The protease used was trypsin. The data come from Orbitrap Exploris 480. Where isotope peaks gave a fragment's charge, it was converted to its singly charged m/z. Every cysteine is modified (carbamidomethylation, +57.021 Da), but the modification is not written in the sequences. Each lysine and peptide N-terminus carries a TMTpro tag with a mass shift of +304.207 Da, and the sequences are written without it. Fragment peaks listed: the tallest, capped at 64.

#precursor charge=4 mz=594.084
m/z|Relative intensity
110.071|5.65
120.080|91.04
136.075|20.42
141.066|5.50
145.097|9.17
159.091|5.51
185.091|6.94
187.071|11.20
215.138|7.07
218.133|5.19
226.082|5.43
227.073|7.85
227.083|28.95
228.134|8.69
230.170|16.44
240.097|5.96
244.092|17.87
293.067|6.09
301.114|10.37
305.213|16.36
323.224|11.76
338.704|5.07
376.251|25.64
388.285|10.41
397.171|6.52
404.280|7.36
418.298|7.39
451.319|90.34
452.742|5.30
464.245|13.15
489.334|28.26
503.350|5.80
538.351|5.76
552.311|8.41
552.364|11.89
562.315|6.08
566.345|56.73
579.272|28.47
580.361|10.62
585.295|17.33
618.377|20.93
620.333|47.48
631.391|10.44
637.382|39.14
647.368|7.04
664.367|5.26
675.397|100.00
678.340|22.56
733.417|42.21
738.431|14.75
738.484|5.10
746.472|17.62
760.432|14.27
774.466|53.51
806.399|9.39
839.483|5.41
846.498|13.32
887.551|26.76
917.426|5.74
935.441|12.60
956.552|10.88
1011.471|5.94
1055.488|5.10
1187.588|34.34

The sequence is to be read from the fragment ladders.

Precursor at m/z 594.084 and 4+, hence neutral mass 2372.307 Da.

y series, read from the C-terminus, beginning at water plus a proton (19.018):
y1 451.319: +432.301 = K(+304.21)
y2 566.345: +115.026 = D
y3 637.382: +71.037 = A
y4 738.431: +101.049 = T
y5 839.483: +101.052 = T
Last y ion to whole peptide (MH+): 1533.83 = a gap that this step does not resolve

With a proton (1.007) as the starting point, the b ladder from the N-terminus reads:
b1 376.251: +375.244 = A with the terminal +304.21
b2 489.334: +113.083 = L/I
b3 618.377: +129.043 = E
b4 675.397: +57.020 = G
b5 774.466: +99.069 = V
b6 887.551: +113.085 = L/I

Between the cleavages of b 887.551 and y 839.483, by the precursor mass: 647.29 = a gap that this step does not resolve

From these steps alone: ALEGVL(647.29 Da)TTADK. L = Leu or Ile.

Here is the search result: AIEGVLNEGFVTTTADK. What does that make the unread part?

647.29 = NEGFVT (calculated 647.291)
Whole peptide: calculated 2372.308 Da, measured 2372.307.

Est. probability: 0.99
Annotation:
  675.397 b4
  120.080 imm(F)
  451.319 y1
  566.345 y2
  774.466 b5
  637.382 y3
  489.334 b2
  887.551 b6
  376.251 b1
  618.377 b3
  244.092 internal-NE
  746.472 a5
  305.213 cleaved tag
  738.431 y4
  187.071 internal-EG
  301.114 internal-NEG
  228.134 internal-LN
  226.082 internal-NE-H2O
  839.483 y5